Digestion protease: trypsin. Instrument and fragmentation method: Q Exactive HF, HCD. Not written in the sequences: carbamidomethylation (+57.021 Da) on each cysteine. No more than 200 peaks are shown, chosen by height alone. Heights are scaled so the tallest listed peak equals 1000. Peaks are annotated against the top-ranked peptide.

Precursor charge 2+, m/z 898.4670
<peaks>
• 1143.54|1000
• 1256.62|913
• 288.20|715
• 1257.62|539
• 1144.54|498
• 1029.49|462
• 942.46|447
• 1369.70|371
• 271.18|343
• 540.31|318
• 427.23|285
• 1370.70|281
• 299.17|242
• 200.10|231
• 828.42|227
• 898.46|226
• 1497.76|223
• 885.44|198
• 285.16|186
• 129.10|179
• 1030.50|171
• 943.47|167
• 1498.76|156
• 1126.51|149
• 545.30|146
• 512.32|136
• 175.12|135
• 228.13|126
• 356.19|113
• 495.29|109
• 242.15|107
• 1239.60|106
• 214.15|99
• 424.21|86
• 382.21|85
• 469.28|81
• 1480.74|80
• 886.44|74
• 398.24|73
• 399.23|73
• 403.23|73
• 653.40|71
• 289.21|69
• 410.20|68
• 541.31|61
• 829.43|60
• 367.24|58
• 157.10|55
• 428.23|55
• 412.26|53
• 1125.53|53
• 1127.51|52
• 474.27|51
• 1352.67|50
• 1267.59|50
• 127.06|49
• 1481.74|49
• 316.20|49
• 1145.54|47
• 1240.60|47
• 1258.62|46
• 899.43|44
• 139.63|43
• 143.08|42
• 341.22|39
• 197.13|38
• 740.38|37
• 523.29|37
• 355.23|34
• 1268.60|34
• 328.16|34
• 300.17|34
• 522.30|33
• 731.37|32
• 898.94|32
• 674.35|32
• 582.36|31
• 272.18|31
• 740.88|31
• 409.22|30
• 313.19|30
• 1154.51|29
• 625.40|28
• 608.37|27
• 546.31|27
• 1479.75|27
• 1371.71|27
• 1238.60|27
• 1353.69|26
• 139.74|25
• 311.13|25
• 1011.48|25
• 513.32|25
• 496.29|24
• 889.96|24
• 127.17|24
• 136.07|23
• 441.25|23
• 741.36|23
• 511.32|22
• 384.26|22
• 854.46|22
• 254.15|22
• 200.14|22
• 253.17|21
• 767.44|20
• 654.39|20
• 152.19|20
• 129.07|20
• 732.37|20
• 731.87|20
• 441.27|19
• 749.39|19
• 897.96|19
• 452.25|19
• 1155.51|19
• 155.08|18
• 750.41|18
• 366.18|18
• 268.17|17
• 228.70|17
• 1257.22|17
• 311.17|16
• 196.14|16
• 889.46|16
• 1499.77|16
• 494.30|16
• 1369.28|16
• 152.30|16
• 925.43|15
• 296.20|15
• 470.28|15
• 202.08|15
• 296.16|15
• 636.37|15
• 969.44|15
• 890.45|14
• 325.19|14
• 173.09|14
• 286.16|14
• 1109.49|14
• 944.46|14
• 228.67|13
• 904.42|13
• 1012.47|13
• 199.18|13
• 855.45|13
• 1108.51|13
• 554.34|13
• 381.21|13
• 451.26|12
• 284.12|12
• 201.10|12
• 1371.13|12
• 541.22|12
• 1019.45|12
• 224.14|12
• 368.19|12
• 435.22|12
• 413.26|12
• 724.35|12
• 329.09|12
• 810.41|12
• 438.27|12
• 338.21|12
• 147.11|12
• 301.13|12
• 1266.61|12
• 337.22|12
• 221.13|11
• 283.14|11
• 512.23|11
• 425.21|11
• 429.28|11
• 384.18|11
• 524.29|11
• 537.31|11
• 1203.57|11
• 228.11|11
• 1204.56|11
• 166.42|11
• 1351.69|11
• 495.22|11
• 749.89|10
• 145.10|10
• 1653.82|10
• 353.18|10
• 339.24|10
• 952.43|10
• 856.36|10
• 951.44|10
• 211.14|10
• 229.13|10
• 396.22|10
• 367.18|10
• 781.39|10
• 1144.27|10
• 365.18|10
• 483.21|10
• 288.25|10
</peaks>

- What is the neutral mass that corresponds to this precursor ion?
  The value is 1794.919 Da, the product of (m/z − 1.00728) and 2.

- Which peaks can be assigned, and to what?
  y1: 175.12
y2: 288.20
y3: 403.23
y4: 474.27
y5: 545.30
y6: 674.35
y7: 731.37
y8: 828.42
y9: 885.44
y10: 942.46
y11: 1029.49
y12: 1143.54
y13: 1256.62
y14: 1369.70
y15: 1497.76
b2: 143.08
b3: 200.10
b4: 299.17
b5: 427.23
b6: 540.31
b7: 653.40
b8: 767.44
y2-NH3: 271.18
y8-H2O: 810.41
y10-NH3: 925.43
y11-H2O: 1011.48
y11-NH3: 1012.47
y12-H2O: 1125.53
y12-NH3: 1126.51
y13-NH3: 1239.60
y14-H2O: 1351.69
y14-NH3: 1352.67
y15-H2O: 1479.75
y15-NH3: 1480.74
y15-H2O^2+: 740.38
b5-H2O: 409.22
b5-NH3: 410.20
b6-H2O: 522.30
b6-NH3: 523.29
b7-NH3: 636.37
b8-NH3: 750.41
a5: 399.23
a6: 512.32
a7: 625.40
p-H2O^2+: 889.46
p-NH3^2+: 889.96
int. AG: 129.07
int. GV-CO: 129.10
int. GP: 155.08
int. GV: 157.10
int. VQ-CO: 200.14
int. NS: 202.08
int. QI-CO: 214.15
int. VQ: 228.13
int. QI: 242.15
int. PGE: 284.12
int. GVQ: 285.16
int. VQI: 341.22
int. QII: 355.23
int. AGVQ: 356.19
int. GVQI: 398.24
int. QIIN: 469.28
int. PGEAAD: 541.22
b3 M+1: 201.10
int. VQ M+1: 229.13
y2-NH3 M+1: 272.18
int. GVQ M+1: 286.16
y2 M+1: 289.21
b4 M+1: 300.17
b5 M+1: 428.23
int. QIIN M+1: 470.28
a6 M+1: 513.32
b6-NH3 M+1: 524.29
b6 M+1: 541.31
y5 M+1: 546.31
y15-H2O^2+ M+1: 740.88
y8 M+1: 829.43
y9 M+1: 886.44
p-NH3^2+ M+1: 890.45
y10 M+1: 943.47
y11 M+1: 1030.50
y12-NH3 M+1: 1127.51
y12 M+1: 1144.54
y12 M+2: 1145.54
y13-NH3 M+1: 1240.60
y13 M+1: 1257.62
y13 M+2: 1258.62
y14-NH3 M+1: 1353.69
y14 M+1: 1370.70
y14 M+2: 1371.71
y15-NH3 M+1: 1481.74
y15 M+1: 1498.76
y15 M+2: 1499.77

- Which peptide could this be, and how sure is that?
  AAGVQIINSGGPGEAADIR (confidence 0.99)